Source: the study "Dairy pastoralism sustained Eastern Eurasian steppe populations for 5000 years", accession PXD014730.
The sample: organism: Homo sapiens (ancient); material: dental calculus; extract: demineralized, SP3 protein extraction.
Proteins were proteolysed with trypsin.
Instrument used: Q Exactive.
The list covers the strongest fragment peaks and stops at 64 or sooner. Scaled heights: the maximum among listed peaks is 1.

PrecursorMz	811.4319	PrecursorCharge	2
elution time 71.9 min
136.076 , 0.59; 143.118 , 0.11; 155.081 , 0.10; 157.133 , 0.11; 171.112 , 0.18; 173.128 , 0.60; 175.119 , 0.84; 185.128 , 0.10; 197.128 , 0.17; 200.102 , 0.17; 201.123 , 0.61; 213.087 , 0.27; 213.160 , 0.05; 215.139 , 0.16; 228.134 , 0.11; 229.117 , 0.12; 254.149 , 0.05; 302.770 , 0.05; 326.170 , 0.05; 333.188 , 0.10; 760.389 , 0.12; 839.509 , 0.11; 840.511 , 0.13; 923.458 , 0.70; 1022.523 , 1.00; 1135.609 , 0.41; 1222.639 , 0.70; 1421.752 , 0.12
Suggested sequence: TVAQSIVYNALEGTR, firm, 99%
PTMs: none; Chemical formula: C70H116N20O24; Calculated monoisotopic mass: 1620.8471 Da; Precursor error: +1.3 ppm; Share of listed intensity explained: 82%; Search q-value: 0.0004; Measured neutral mass: 1620.849 Da; Residues the ladder does not order: T1-V2, A3-Q4, N9-E12, G13-T14
Peak identities: 175.119 = y1 | 333.188 = y3 | 760.389 = y7 | 923.458 = y8 | 1022.523 = y9 | 1135.609 = y10 | 1222.639 = y11 | 201.123 = b2 | 254.149 = b3-H2O | 173.128 = a2 | 143.118 = internal-VA-CO | 157.133 = internal-AL-CO | 171.112 = internal-VA | 185.128 = internal-AL | 200.102 = internal-AQ | 213.160 = internal-IV | 136.076 = immonium Y